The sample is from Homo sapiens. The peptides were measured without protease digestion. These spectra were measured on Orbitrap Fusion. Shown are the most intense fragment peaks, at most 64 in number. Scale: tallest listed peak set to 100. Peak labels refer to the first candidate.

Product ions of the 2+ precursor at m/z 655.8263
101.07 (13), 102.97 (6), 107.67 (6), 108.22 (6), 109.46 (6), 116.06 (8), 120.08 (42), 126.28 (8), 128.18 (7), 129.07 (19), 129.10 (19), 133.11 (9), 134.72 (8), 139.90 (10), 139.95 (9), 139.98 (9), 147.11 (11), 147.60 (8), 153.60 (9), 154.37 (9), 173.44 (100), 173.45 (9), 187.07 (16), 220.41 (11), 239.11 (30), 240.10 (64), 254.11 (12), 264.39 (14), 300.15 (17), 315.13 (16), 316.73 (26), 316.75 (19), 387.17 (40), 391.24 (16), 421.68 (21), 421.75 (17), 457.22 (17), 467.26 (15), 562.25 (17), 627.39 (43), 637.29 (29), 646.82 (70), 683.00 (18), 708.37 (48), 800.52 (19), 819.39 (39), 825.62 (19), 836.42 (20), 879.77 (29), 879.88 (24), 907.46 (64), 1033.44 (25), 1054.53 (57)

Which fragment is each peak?
precursor-H2O++ at 646.82 | b2-NH3 at 240.10 | y8 at 907.46 | y9 at 1054.53 | y6 at 708.37 | imm. F at 120.08 | b3-NH3 at 387.17 | y7-NH3 at 819.39 | b2-H2O at 239.11 | b9-H2O at 1033.44 | y7 at 836.42 | y1-H2O at 129.10 | b4-H2O at 457.22 | y3 at 391.24 | a1 at 101.07 | y1 at 147.11

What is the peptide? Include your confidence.
1) QQFAQSTEMLK - 0.99

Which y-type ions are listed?
y1, y3, y6, y7, y8 and y9.

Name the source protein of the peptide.
CXXC-type zinc finger protein 5 (CXXC5, Q7LFL8), residues 163 to 173.

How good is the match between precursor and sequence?
By calculation the m/z is 655.8241, which means an error of +3.4 ppm.

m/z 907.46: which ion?
What appears at m/z 907.46 is y8, namely the last 8 residues (AQSTEMLK), charge 1+.